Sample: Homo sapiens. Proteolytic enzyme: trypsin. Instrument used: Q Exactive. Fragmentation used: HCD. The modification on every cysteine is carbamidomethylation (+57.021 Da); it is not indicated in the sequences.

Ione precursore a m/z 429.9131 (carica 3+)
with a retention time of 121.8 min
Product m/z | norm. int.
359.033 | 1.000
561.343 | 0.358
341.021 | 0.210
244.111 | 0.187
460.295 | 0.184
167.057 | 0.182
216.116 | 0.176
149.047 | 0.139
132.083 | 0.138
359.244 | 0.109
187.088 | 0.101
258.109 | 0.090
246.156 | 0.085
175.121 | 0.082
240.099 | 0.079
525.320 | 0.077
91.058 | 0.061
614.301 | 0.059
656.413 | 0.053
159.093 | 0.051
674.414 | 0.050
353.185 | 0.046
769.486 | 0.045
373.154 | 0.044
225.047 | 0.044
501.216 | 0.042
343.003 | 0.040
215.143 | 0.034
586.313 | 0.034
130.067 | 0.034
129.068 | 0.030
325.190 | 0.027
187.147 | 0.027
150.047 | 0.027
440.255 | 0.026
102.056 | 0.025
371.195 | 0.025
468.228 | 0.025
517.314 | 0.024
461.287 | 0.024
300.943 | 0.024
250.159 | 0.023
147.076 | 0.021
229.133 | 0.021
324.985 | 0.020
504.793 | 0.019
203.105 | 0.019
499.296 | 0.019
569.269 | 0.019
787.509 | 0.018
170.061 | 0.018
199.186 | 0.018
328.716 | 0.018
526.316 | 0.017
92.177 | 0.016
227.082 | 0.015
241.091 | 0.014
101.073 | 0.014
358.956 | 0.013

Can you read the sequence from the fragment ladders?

Precursor m/z 429.9131 at 3+ works out to 1286.717 Da neutral mass.

y ions read from the C-terminal end; the starting point is water plus a proton (19.018):
y1 175.121: +156.103 = R
y2 246.156: +71.035 = A
y3 359.244: +113.088 = L/I
y4 460.295: +101.051 = T
y5 561.343: +101.048 = T
y7 787.509: +226.166 = a mass that would fit L/I + L/I
Remaining mass between the last y ion and MH+: 500.22 = unidentified residues

b ions, from the N-terminus, starting at a proton (1.007):
b2 244.111: +243.104 = a gap that may be D + K, or D + Q, or E + N, or G + W (this step gives no order)
b3 373.154: +129.043 = E
b4 501.216: +128.062 = Q
b5 614.301: +113.085 = L/I

From b 614.301, y 561.343 and the neutral mass: 113.09 = L/I

Together the steps give [243.104]EQLLTTLAR, with each open stretch written as its mass. Each L may be isoleucine.

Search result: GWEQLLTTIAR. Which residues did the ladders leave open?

The gap of 243.104 is GW, calculated 243.101.
The peptide's calculated mass is 1286.698 Da.

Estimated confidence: confident
Explained peaks:
101.073: immonium Q
102.056: immonium E
159.093: immonium W
175.121: y1
216.116: a2
229.133: y2-NH3
244.111: b2
246.156: y2
328.716: y6-H2O++
353.185: internal EQL-H2O
359.244: y3
371.195: internal EQL
373.154: b3
460.295: y4
501.216: b4
561.343: y5
614.301: b5
656.413: y6-H2O
787.509: y7